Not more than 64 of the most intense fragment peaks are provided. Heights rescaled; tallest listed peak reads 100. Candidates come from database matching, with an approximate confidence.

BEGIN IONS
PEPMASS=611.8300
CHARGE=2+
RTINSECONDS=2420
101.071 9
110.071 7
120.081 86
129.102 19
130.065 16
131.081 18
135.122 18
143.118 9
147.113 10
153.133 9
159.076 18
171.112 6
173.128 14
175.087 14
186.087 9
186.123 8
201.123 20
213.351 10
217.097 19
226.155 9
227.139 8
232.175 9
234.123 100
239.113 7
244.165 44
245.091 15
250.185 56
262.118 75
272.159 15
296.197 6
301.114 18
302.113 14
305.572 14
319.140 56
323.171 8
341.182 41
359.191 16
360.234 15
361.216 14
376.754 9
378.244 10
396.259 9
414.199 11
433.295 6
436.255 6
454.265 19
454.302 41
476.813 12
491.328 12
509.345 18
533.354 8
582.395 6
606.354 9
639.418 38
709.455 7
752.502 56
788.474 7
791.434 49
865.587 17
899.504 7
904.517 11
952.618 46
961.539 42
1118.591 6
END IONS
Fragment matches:
mz,ion
101.071,Imm-Q
120.081,Imm-F
135.122,y1-18
143.118,int GI-28
153.133,y1
171.112,int GI
186.087,int GQ
232.175,y2-18
234.123,a2
245.091,b2-17
250.185,y2
262.118,b2
301.114,int GQD
302.113,b3-17
319.140,b3
360.234,y3-18
361.216,y3-17
378.244,y3
414.199,int IGQD
491.328,y4
606.354,y5
791.434,y7
904.517,y8
961.539,y9
Ranked matches:
  NFGIGQDIQPK(+6), probability 0.99
Modified residues: a heavy SILAC label on K11; Elemental formula: C48[13C]6H85N15O17; Mass error: +0.4 ppm; Intensity explained: 50%; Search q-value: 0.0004; Protein match: Large ribosomal subunit protein eL8 (Rpl7a, P12970); Location: 38-48; Measured neutral mass: 1221.645 Da; Order not shown by the fragments: N1-F2, G5-Q6

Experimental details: The sample analysed here came from Mus musculus. Sample details: treatment: pulsed SILAC heavy lysine diet. Enzyme: trypsin. Peptide fragmentation: HCD.